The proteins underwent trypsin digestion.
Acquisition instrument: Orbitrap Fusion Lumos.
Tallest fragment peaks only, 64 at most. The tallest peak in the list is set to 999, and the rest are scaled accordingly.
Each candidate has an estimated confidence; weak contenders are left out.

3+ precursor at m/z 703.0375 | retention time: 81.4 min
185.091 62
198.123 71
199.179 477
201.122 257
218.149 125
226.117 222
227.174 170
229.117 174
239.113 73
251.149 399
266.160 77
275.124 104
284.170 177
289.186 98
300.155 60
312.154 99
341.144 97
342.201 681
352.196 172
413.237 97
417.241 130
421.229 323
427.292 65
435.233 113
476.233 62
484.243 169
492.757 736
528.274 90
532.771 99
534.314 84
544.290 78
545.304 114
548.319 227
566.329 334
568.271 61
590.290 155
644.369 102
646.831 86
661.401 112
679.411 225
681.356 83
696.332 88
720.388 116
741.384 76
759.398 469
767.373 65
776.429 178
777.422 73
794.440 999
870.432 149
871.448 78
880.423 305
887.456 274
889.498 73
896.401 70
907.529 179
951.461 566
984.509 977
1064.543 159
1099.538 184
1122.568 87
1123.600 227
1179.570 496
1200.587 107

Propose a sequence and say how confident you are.
  LHTTLLDITDPQS[+27.9949]VQQAAK (highly likely)

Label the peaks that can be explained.
198.123 [int(PQ-CO)]; 199.179 [int(LL-CO)]; 201.122 [y2-NH3]; 218.149 [y2]; 226.117 [int(PQ)]; 227.174 [int(LL)]; 229.117 [int(LD)]; 239.113 [int(HT)]; 251.149 [b2]; 289.186 [y3]; 341.144 [int(DPQ)]; 342.201 [int(LLD)]; 352.196 [b3]; 417.241 [y4]; 435.233 [b4-H2O]; 484.243 [y9-NH3(2+)]; 492.757 [y9(2+)]; 528.274 [y5-NH3]; 545.304 [y5]; 548.319 [b5-H2O]; 566.329 [b5]; 568.271 [int(PQS[+27.9949]VQ)]; 644.369 [y6]; 661.401 [b6-H2O]; 679.411 [b6]; 696.332 [int(PQS[+27.9949]VQQ)]; 741.384 [y7-H2O]; 759.398 [y7]; 776.429 [b7-H2O]; 794.440 [b7]; 870.432 [y8-NH3]; 887.456 [y8]; 907.529 [b8]; 984.509 [y9]; 1099.538 [y10]; 1123.600 [b10]; 1200.587 [y11]

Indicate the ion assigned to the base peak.
mz=794.440; ion=b7; description=the first 7 residues (LHTTLLD), charge 1+

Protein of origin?
Retinol dehydrogenase 5 (RDH5, Q92781), residues 76 to 94.

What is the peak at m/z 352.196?
The ion observed at m/z 352.196 is b3. It represents the first 3 residues (LHT), charge 1+.

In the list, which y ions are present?
y2, y3, y4, y5, y6, y7, y8, y9, y10 and y11.